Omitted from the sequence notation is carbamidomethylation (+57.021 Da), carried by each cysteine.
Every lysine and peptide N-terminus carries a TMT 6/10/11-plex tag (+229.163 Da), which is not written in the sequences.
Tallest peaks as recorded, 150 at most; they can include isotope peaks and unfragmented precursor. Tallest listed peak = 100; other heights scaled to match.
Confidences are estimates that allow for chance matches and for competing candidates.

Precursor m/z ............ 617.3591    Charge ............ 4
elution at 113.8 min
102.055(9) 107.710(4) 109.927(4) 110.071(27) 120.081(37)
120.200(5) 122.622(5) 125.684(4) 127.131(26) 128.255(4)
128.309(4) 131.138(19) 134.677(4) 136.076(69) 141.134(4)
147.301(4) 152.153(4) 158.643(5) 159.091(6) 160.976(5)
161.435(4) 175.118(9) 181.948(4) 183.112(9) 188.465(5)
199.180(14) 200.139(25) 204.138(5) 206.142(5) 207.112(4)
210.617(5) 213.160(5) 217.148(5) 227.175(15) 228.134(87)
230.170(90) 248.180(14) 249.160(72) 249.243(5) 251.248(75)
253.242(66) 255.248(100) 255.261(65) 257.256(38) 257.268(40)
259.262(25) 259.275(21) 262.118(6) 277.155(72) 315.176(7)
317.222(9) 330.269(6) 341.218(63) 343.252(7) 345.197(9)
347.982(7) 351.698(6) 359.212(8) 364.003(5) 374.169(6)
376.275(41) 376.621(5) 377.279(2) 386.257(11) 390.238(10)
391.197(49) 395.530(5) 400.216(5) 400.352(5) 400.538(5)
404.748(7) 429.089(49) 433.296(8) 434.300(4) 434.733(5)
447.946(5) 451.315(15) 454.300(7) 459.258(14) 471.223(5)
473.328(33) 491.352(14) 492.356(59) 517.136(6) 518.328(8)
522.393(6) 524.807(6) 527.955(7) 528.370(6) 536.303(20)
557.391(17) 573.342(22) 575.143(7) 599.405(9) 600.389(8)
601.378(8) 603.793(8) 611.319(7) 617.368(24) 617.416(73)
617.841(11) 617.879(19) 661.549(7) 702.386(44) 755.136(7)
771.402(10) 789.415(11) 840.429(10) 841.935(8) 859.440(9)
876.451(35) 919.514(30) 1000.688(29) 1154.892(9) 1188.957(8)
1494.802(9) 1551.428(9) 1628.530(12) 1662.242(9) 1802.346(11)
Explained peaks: 376.275 y1+ | 473.328 y2+ | 451.315 y4++ | 1000.688 y5+ | 557.391 y6++ | 359.212 b1+ | 573.342 b3+ | 702.386 b4+ | 789.415 b5+ | 876.451 b6+ | 771.402 b5-H2O+ | 102.055 immonium E | 120.081 immonium F | 230.170 cleaved tag | 127.131 reporter ion | 131.138 reporter ion | 377.279 y1+ isotope
Peptide call: ETLESSFNSEIVAKPK, probability 99%
PTMs: only the fixed ones; Formula: C102[13C]12H187N22[15N]3O34; Monoisotopic mass: 2465.3986 Da; Share of listed intensity explained: 21%; Precursor neutral mass: 2465.407 Da

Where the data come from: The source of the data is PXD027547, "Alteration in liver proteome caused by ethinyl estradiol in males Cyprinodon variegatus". Material from Cyprinodon variegatus was analysed. Sample details: run type: fraction series; material: liver; sex: male; TMT mix: 5 ethinyl estradiol 100 ng/L pools and 5 solvent control (DMSO) pools; time: 7 days exposure. The sample was digested using trypsin. Acquisition was done on LTQ Orbitrap Elite.